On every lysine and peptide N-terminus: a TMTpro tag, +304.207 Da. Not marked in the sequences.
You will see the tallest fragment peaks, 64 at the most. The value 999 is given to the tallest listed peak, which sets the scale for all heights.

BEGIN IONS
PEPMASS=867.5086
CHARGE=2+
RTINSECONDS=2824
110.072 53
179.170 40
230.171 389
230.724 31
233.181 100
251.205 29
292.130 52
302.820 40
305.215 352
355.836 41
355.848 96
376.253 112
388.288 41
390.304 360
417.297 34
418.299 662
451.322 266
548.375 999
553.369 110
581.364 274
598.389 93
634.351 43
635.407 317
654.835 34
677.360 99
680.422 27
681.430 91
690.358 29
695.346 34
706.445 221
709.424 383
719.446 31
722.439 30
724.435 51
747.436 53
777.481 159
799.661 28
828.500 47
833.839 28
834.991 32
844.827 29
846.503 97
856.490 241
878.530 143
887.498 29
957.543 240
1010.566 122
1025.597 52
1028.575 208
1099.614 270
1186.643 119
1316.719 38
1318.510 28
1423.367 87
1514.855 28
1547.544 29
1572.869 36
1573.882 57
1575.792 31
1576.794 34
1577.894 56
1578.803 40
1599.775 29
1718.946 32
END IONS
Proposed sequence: IYQFTAASPK (prob. 99%)
Modifications: only the fixed ones
Chemical formula: C69[13C]14H130N14[15N]4O21
Theoretical neutral mass: 1733.0009 Da
Precursor error: +1.0 ppm
Matched intensity: 72%
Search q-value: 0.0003
Protein match: Src kinase-associated phosphoprotein 2 (Skap2, Q3UND0)
Precursor neutral mass: 1733.003 Da
Fragment annotation: 451.322 is y1, 548.375 is y2, 635.407 is y3, 706.445 is y4, 777.481 is y5, 878.530 is y6, 1025.597 is y7, 1316.719 is y9, 418.299 is b1, 581.364 is b2, 709.424 is b3, 856.490 is b4, 957.543 is b5, 1028.575 is b6, 1099.614 is b7, 1186.643 is b8, 1010.566 is b6-H2O, 390.304 is a1, 553.369 is a2, 681.430 is a3, 828.500 is a4, 292.130 is internal YQ, 305.215 is intact tag

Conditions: In terms of species, the sample is from Mus musculus. Sample details: run type: fraction series; material: white adipose tissue; fraction: basic pH reverse phase fraction 40. The digesting enzyme was trypsin. Fragmentation: HCD; instrument: Q Exactive HF.